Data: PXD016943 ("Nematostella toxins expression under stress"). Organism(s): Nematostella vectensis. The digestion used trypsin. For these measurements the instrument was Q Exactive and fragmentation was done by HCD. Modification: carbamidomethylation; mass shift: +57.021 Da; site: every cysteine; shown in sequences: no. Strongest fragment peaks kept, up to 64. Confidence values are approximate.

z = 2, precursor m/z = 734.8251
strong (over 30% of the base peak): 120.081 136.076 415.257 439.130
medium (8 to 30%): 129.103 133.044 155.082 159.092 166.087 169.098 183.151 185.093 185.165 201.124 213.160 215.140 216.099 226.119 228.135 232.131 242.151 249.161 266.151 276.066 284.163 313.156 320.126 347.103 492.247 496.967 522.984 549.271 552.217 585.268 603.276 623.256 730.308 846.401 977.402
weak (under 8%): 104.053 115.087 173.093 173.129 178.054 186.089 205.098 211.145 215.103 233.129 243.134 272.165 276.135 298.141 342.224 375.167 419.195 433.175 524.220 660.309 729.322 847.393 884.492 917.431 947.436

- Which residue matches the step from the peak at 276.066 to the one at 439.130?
  Subtraction gives 163.064, which matches the residue mass of tyrosine (Y) (163.063).

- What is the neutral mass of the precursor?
  The value is 1467.636 Da, the product of (m/z − 1.00728) and 2.

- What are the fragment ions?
  133.04 -> a1; 136.08 -> imm(Y); 215.10 -> y2-NH3; 232.13 -> y2; 276.07 -> b2; 298.14 -> int(PAE); 375.17 -> int(PYN); 439.13 -> b3; 492.25 -> y4; 524.22 -> a4; 549.27 -> y5; 552.22 -> b4; 623.26 -> b5; 660.31 -> y6-H2O; 846.40 -> y8; 917.43 -> y9; 977.40 -> b9

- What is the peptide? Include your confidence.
  1. CDYIAPAEGPYNV: fairly high, 90%

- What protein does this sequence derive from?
  Calponin-homology (CH) domain-containing protein (NEMVEDRAFT_v1g239614, A7RNL3), residues 1447 to 1459.

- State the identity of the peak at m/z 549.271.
  Ion: y5. m/z: 549.271. Corresponds to the last 5 residues (GPYNV), charge 1+.

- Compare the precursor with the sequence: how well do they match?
  The error is +1.1 ppm relative to the theoretical m/z of 734.8243.

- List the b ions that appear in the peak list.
  b2, b3, b4, b5 and b9.